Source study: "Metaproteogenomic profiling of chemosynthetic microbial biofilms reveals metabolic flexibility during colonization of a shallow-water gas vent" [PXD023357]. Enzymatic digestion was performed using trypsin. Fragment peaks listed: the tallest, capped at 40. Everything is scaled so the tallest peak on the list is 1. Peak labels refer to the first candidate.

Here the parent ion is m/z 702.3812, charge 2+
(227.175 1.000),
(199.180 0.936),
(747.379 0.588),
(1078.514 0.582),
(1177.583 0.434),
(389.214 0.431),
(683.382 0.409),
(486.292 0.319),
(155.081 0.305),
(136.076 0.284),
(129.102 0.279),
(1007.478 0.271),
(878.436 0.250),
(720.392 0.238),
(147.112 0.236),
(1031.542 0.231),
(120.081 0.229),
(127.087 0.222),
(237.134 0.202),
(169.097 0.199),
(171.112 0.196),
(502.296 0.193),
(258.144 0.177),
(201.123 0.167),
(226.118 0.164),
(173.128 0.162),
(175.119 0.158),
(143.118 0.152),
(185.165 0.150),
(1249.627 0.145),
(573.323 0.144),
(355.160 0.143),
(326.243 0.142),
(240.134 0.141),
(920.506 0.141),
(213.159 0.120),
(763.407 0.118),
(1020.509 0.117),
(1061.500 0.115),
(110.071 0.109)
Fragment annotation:
mz,ion
120.081,imm(F)
129.102,y_1-H2O
143.118,int(VA-CO)
147.112,y_1
171.112,int(VA)
185.165,int(LV-CO)
199.180,a_2
213.159,int(LV)
227.175,b_2
258.144,y_2-NH3
326.243,b_3
389.214,y_3
502.296,y_4
763.407,y_6
878.436,y_7
1007.478,y_8
1078.514,y_9
1177.583,y_10
Putative peptide: ILVAEDNFINQK, 99%
Monoisotopic mass: 1402.7456 Da; Cleavages seen: 8 of 11; Order not shown by the fragments: N7-F8, N10-Q11